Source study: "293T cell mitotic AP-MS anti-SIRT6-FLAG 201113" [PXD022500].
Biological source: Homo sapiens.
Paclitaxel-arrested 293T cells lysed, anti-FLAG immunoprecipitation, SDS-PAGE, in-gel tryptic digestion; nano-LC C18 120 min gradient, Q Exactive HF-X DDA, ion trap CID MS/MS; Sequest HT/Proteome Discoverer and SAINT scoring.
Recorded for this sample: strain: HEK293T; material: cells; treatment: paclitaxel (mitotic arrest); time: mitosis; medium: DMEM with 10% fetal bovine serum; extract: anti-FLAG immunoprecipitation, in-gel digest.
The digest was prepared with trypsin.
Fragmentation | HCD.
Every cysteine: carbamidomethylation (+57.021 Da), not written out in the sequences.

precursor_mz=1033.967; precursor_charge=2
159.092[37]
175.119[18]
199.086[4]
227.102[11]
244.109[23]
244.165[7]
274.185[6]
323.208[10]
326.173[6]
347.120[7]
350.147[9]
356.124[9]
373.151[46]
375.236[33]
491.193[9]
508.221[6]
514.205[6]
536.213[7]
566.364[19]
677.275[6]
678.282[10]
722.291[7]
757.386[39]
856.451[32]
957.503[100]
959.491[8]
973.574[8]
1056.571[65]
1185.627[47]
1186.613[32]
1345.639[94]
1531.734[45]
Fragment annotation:
m/z 175.119: y1 +R
m/z 274.185: y2 +V
m/z 375.236: y3 +T
m/z 757.386: y7
m/z 856.451: y8 +V
m/z 957.503: y9 +T
m/z 1056.571: y10 +V
m/z 1185.627: y11 +E
m/z 1345.639: y12 +C
m/z 1531.734: y13 +W
m/z 244.109: b2 +WG
m/z 373.151: b3 +E
m/z 536.213: b4 +Y
m/z 722.291: b5 +W
m/z 508.221: a4
m/z 347.120: int WC
m/z 350.147: int YW
m/z 159.092: W immonium
Proposed sequence: WGEYWCEVTVN(-nh3)GLDTVR
Posterior probability: 70%
Other possibilities: another sequence or form 30%
Measured neutral mass: 2065.919 Da